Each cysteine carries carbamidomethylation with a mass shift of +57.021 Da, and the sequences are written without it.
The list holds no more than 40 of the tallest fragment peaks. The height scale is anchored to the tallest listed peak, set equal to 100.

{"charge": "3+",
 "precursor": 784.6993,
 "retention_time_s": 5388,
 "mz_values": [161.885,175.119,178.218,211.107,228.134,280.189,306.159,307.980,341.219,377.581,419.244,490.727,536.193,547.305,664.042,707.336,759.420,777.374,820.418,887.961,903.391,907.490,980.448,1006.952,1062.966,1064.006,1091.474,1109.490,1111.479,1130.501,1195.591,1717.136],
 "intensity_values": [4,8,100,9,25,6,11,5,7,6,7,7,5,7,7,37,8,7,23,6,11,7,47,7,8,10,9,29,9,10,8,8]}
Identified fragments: y1 +R 175.119; y2 +M 306.159; y3 +I 419.244; y4 +Q 547.305; y5 +C 707.336; y6 +L 820.418; y7 +C 980.448; y7^2 490.727; y8 +E 1109.490; y16^2 1062.966; b2 +VQ 228.134; b3 +L 341.219; b9 1130.501; b14^2 903.391; y8-H2O 1091.474; b2-NH3 211.107
Suggested sequence: VQLK(+114.04)DMGEDLECLCQIMR (confident, 99%)
Precursor mass error: +0.8 ppm
Bonds covered: 11 of 17
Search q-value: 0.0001
Protein match: Eukaryotic translation initiation factor 4 gamma 2 (EIF4G2, P78344)
Protein positions: 242-259
Species: Homo sapiens
Stretches of unproven order: V1-Q2, K4-D9

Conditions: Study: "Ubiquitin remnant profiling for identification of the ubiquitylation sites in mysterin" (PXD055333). Organism: Homo sapiens. The study maps ubiquitylation sites in the ubiquitin ligase mysterin by ubiquitin remnant (K-ε-GG) profiling. HEK293T cells transiently expressed FLAG-tagged wild-type mysterin or its RING finger, RZ finger, ATPase, or combined mutants, or an empty mock control, each in duplicate. Sample details: strain: HEK293T; material: cells; genotype: mysterin RING finger and RZ finger mutant (H4014N/H4509A) overexpression; extract: K-ε-GG ubiquitin remnant peptide enrichment. The digestion used trypsin. MS instrument: Orbitrap Fusion Lumos | fragmentation: HCD.